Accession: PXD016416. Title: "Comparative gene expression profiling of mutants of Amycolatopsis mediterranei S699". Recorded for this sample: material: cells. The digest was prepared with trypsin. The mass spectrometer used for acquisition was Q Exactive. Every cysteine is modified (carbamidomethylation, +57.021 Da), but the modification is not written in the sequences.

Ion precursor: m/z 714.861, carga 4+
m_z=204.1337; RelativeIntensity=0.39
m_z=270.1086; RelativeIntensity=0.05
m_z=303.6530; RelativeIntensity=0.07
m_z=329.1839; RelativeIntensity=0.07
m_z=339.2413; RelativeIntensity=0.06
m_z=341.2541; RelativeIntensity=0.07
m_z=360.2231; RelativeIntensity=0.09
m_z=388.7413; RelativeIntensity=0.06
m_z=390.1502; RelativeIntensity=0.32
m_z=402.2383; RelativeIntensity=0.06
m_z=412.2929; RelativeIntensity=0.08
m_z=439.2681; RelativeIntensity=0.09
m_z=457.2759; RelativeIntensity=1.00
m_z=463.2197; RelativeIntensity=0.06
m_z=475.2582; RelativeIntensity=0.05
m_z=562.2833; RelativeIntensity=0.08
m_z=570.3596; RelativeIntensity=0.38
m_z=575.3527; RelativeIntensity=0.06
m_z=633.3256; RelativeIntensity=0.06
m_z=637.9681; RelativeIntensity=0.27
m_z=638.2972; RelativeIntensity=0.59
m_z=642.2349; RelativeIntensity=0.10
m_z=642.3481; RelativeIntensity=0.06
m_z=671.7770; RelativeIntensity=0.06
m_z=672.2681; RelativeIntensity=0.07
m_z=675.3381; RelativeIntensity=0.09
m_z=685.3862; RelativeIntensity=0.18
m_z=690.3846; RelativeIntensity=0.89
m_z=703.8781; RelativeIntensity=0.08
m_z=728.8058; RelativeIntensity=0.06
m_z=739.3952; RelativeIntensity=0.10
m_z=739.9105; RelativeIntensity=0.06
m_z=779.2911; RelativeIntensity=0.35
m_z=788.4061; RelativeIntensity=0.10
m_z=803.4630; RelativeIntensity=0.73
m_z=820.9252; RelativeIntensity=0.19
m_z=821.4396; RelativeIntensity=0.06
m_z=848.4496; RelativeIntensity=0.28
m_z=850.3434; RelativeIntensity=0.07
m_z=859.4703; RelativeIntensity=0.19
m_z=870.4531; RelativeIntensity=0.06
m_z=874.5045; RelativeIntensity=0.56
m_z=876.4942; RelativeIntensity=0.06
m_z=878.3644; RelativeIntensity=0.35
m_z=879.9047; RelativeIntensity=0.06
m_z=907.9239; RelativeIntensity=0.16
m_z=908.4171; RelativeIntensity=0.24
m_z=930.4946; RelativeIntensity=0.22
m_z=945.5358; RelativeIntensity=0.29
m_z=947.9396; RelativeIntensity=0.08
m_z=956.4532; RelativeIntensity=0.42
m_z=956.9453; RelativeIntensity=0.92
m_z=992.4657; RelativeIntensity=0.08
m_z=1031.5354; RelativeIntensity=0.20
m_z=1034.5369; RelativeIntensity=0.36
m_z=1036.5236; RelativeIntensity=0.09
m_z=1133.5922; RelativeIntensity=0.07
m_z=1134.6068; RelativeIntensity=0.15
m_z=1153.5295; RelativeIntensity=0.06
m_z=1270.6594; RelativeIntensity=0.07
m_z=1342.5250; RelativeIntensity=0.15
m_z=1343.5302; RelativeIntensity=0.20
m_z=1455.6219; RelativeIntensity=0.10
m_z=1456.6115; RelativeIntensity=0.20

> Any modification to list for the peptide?
Negative.

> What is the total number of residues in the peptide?
Length: 26 residues.

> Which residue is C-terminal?
Lysine, written K.

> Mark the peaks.
- y2, 204.1337
- y4, 360.2231
- y5, 457.2759
- y6, 570.3596
- y7, 685.3862
- y8, 848.4496
- y9, 1034.5369
- y10, 1133.5922
- y11, 1270.6594
- y16++, 907.9239
- y17++, 956.4532
- y17+++, 637.9681
- b3, 341.2541
- b4, 412.2929
- b5, 575.3527
- b6, 690.3846
- b7, 803.4630
- b7++, 402.2383
- b8, 874.5045
- b9, 945.5358
- y17-NH3++, 947.9396
- internal-PGD, 270.1086
- internal-AYDI, 463.2197
- internal-PGDENE, 642.2349
- y17+++ isotope, 638.2972

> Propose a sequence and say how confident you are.
KLVAYDIAAPGDENEHVWYDLPGVGK
Chance of being right: 0.99
Looks chimeric with: AVDLTAAIAEAAGTR, 2+, precursor 715.39. Ions: y5 475.2582, b7 642.3481, y7 675.3381, y10 930.4946